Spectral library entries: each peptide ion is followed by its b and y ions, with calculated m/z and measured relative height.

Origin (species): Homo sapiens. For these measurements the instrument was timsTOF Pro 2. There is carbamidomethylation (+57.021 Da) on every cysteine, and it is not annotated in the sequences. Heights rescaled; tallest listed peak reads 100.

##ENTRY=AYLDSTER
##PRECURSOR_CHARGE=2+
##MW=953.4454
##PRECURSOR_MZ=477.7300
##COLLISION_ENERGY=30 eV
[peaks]
235.1077[25] b2
405.2092[22] y3
492.2412[69] y4
607.2682[77] y5
720.3522[100] y6
883.4156[26] y7

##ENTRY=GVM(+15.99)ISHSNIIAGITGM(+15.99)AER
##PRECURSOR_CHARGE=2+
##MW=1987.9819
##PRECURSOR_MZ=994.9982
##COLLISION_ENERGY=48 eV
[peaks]
304.1326[86] b3
375.1987[44] y3
417.2166[76] b4
579.2555[46] y5
641.3076[89] b6
680.3032[100] y6
728.3396[56] b7
850.4088[96] y8
921.4459[92] y9
955.4666[56] b9
1034.5299[62] y10
1068.5507[36] b10
1261.6569[34] y12
1348.6890[10] y13

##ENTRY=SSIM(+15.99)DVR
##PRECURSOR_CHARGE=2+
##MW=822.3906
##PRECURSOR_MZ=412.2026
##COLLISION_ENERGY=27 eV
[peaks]
274.1874[61] y2
389.2143[59] y3
536.2497[89] y4
550.2177[44] b5
649.2861[63] b6
649.3338[69] y5
736.3658[100] y6

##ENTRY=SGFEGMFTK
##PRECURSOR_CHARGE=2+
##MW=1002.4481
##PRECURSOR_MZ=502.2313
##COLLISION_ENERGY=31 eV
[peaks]
248.1605[31] y2
292.1292[38] b3
395.2289[69] y3
421.1718[45] b4
526.2694[33] y4
583.2908[68] y5
712.3334[100] y6
859.4019[23] y7
916.4233[50] y8

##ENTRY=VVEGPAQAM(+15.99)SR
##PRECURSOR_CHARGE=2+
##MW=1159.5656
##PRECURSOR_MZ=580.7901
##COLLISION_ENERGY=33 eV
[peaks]
199.1441[35] b2
262.1510[39] y2
409.1864[35] y3
480.2235[25] y4
553.2980[32] b6
608.2820[100] y5
679.3192[25] y6
776.3719[24] y7
833.3934[42] y8
899.4291[10] b9
962.4360[45] y9